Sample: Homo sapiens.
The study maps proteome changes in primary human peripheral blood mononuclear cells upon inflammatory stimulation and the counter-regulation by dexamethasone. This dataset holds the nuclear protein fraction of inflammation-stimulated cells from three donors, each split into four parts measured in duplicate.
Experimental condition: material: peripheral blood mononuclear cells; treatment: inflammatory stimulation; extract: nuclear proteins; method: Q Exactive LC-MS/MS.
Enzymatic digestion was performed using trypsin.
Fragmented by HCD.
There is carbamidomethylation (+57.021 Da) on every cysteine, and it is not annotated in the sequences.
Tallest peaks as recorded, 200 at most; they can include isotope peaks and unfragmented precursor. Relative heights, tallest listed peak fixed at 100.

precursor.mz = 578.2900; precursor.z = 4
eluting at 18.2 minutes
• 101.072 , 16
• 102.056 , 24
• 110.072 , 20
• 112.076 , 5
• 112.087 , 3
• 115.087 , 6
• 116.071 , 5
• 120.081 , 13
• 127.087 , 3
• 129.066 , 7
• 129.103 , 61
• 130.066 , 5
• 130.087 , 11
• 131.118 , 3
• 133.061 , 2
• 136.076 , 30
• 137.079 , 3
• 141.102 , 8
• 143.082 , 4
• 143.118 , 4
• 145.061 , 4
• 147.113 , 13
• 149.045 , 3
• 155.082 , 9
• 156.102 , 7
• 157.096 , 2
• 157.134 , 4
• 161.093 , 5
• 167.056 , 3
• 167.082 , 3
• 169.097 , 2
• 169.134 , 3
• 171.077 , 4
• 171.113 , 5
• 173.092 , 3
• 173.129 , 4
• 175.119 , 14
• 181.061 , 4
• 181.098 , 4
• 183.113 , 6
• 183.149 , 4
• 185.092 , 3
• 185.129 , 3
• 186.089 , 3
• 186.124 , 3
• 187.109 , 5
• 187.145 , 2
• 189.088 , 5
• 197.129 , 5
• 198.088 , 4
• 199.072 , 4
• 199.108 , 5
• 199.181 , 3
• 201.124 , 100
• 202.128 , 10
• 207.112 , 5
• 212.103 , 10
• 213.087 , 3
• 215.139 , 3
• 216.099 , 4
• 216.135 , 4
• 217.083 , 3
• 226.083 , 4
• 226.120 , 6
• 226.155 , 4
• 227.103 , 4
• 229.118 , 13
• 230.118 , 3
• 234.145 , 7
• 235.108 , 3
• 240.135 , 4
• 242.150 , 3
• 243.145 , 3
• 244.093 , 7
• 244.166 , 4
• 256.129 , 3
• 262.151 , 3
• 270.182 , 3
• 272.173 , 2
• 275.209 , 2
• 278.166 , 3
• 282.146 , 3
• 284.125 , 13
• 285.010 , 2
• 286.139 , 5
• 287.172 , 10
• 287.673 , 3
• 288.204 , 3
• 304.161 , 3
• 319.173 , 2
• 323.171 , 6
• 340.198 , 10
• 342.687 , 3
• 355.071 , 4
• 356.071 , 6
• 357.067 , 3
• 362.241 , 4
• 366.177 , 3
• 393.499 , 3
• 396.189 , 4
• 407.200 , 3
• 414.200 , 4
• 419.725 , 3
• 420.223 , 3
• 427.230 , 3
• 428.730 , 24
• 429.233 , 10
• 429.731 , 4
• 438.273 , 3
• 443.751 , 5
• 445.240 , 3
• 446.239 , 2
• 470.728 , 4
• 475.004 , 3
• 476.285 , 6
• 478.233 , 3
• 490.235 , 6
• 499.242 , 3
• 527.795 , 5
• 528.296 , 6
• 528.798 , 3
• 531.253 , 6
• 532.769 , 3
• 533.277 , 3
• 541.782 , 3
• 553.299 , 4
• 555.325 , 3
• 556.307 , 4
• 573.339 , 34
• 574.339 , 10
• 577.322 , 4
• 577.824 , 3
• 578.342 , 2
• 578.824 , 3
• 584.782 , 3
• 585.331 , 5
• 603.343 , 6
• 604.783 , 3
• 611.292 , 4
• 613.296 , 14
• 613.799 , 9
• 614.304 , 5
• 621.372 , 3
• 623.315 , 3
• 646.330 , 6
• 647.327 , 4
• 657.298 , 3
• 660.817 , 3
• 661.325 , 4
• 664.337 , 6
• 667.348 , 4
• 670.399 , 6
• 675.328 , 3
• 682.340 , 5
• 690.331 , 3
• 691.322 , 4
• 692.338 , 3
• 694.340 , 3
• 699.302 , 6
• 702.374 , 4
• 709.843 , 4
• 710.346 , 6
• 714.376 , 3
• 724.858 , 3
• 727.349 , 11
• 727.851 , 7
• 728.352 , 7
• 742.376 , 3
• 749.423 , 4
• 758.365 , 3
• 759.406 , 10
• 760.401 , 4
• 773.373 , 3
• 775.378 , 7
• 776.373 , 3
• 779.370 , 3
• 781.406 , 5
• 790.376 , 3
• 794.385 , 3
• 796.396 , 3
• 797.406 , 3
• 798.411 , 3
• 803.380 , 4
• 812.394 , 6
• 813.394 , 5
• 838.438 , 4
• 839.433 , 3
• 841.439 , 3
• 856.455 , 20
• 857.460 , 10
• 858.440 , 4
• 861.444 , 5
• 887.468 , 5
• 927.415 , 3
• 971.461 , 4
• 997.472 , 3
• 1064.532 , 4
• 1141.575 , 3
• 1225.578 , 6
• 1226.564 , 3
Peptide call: DIGSSSKDHLQGLDPGEPNKSK at M+1
Probability: 90%
PTMs: none
Explained intensity: 49%
Bond coverage: 15 of 21
Protein: G patch domain-containing protein 8 (GPATCH8, Q9UKJ3)
Protein positions: 594-615
Protein's organism: Homo sapiens
Residues whose order the peaks leave open: D1-I2, S5-K7, D8-H9, L10-Q11, L13-D14
Ions assigned:
a2	201.124
y1-H2O	129.103
y5	573.339
y8++	428.730
imm. E	102.056
imm. H	110.072
y8	856.455
imm. Q	101.072
b12++	613.296
y1	147.113
b2	229.118
int. PGE	284.125
b14++	727.349
y1-NH3	130.087
a2 iso1	202.128
y5++	287.172
y8 iso1	857.460
y7	759.406
y8++ iso1	429.233
int. PNK	340.198
y5 iso1	574.339
b12++ iso1	613.799
b14++ iso2	728.352
b14++ iso1	727.851
y2	234.145
y18+++	646.330
b12	1225.578
y4	476.285
b3	286.139
b12++ iso2	614.304
y3	362.241
y8-H2O	838.438
y2-H2O	216.135
int. QGLD	414.200
y6	702.374
b13-NH3++	661.325
y5-NH3	556.307
y8++ iso2	429.731
int. PNKS	427.230
y7-NH3	742.376
int. DHL	366.177
b12-NH3++	604.783
int. PGEPNK	623.315
y5-H2O++	278.166
y5++ iso1	287.673
y8-H2O iso1	839.433
b11++	584.782
b7	675.328
b9	927.415
y5-H2O	555.325
y6-H2O++	342.687
y20+++	694.340
y8-NH3++	420.223
y11	1141.575
y8-H2O++	419.725